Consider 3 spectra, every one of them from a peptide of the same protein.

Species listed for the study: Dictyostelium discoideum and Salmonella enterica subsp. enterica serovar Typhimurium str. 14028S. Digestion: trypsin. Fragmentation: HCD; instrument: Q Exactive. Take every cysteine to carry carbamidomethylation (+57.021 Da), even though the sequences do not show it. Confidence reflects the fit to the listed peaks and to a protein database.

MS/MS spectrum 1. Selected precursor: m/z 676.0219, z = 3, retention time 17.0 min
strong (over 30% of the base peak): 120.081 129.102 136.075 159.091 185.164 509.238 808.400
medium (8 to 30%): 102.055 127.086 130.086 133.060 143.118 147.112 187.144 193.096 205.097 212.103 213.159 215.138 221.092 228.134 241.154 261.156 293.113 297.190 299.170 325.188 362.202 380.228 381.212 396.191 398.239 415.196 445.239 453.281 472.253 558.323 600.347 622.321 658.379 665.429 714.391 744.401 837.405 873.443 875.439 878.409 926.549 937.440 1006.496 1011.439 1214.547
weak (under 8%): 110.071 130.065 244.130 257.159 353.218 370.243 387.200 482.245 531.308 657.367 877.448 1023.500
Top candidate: IVKPGGLFGGYEWIM(ox)TNK
Reliability: 0.99
Next best: n/a
Matched peaks: 147.112 [y1]; 261.156 [y2]; 362.202 [y3]; 509.238 [y4]; 622.321 [y5]; 808.400 [y6]; 937.440 [y7]; 1214.547 [y10]; 213.159 [b2]; 665.429 [b7]; 926.549 [b10]; 129.102 [y1-H2O]; 130.086 [y1-NH3]; 244.130 [y2-NH3]; 445.239 [y4-CH4SO]; 558.323 [y5-CH4SO]; 744.401 [y6-CH4SO]; 396.191 [y6-NH3^2]; 873.443 [y7-CH4SO]; 398.239 [b8-NH3^2]; 185.164 [a2]; 193.096 [GY-CO internal]; 205.097 [FG internal]; 212.103 [PGG internal]; 221.092 [GY internal]; 228.134 [GGL internal]; 293.113 [YE internal]; 325.188 [PGGL internal]; 472.253 [PGGLF internal]; 102.055 [imm(E)]; 120.081 [imm(F)]; 136.075 [imm(Y)]; 159.091 [imm(W)]

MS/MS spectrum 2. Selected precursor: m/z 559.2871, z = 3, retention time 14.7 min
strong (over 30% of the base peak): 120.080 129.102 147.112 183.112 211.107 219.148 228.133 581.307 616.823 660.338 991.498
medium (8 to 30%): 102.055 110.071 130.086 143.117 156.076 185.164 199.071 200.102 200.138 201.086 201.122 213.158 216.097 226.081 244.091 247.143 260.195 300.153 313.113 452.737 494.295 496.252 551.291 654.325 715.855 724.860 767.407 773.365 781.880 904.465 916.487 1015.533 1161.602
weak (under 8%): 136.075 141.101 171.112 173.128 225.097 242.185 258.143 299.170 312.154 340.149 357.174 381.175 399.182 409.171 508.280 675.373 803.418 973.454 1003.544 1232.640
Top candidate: LNESAGLSHLCSFIK
Reliability: 0.99
Next best: n/a
Matched peaks: 147.112 [y1]; 260.195 [y2]; 494.295 [y4]; 654.325 [y5]; 767.407 [y6]; 904.465 [y7]; 452.737 [y7^2]; 991.498 [y8]; 496.252 [y8^2]; 1161.602 [y10]; 581.307 [y10^2]; 1232.640 [y11]; 616.823 [y11^2]; 660.338 [y12^2]; 724.860 [y13^2]; 781.880 [y14^2]; 228.133 [b2]; 357.174 [b3]; 129.102 [y1-H2O]; 130.086 [y1-NH3]; 242.185 [y2-H2O]; 715.855 [y13-H2O^2]; 773.365 [y14-NH3^2]; 211.107 [b2-NH3]; 340.149 [b3-NH3]; 200.138 [a2]; 143.117 [GL-CO internal]; 171.112 [GL internal]; 173.128 [LS-CO internal]; 183.112 [LS-H2O internal]; 201.122 [LS internal]; 216.097 [SAG internal]; 225.097 [SH internal]; 226.081 [NE-H2O internal]; 244.091 [NE internal]; 258.143 [GLS internal]; 102.055 [imm(E)]; 110.071 [imm(H)]; 120.080 [imm(F)]

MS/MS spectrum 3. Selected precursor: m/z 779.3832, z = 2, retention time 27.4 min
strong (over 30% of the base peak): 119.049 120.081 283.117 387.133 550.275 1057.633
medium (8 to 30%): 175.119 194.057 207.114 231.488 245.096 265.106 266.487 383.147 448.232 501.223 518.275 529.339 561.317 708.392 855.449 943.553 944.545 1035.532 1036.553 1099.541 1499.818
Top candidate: (pyro)-QIFSPM(ox)FFLLCR
Reliability: 0.99
Next best: n/a
Matched peaks: 175.119 [y1]; 448.232 [y3]; 561.317 [y4]; 708.392 [y5]; 855.449 [y6]; 1099.541 [y8]; 550.275 [y8^2]; 518.275 [y8-CH4SO^2]; 207.114 [b2-H2O]; 120.081 [imm(F)]

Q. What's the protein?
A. Probable cycloartenol-C-24-methyltransferase 1 (smt1, Q54I98, Dictyostelium discoideum).

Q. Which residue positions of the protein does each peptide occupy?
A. LNESAGLSHLCSFIK (153-167), IVKPGGLFGGYEWIMTNK (205-222), QIFSPMFFLLCR (338-349).

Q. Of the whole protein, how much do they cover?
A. 45 of the 354 residues, or 13%.